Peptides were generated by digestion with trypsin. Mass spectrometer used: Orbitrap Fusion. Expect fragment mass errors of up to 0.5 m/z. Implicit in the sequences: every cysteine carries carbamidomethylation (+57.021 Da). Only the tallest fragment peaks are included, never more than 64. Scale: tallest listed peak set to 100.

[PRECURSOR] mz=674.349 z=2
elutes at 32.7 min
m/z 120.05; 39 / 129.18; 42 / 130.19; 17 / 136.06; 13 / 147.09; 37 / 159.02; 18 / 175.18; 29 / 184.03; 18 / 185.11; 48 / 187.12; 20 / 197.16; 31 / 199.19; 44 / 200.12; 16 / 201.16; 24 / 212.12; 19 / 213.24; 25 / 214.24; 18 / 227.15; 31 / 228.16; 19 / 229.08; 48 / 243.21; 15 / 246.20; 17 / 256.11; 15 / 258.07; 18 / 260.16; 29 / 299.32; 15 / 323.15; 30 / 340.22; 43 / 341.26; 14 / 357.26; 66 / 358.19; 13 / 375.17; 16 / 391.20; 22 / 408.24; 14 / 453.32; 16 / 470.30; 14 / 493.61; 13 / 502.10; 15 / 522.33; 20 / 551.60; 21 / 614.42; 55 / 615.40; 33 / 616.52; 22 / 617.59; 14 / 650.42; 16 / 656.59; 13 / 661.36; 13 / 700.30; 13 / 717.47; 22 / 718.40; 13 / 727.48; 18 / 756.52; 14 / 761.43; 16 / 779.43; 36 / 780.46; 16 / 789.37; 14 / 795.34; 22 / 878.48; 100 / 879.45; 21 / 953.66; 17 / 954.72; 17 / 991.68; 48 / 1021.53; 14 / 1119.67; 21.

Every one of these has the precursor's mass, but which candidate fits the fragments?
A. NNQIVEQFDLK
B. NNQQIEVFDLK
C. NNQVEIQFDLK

Which one? A, NNQIVEQFDLK. Matched b and y ions: 13 for A, 10 for B and 10 for C.

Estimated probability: 99%
Explained peaks: y7 at 878.48, b3 at 357.26, y8 at 991.68, b2 at 229.08, b3-NH3 at 340.22, y1-H2O at 129.18, Imm-F at 120.05, y1 at 147.09, y6 at 779.43, y2 at 260.16, a2 at 201.16, y7 isotope at 879.45, y9 at 1119.67, y4 at 522.33, b2-NH3 at 212.12, y6 isotope at 780.46, b4-NH3 at 453.32, y6-H2O at 761.43, y5 at 650.42, y3 at 375.17, y2-NH3 at 243.21, b4 at 470.30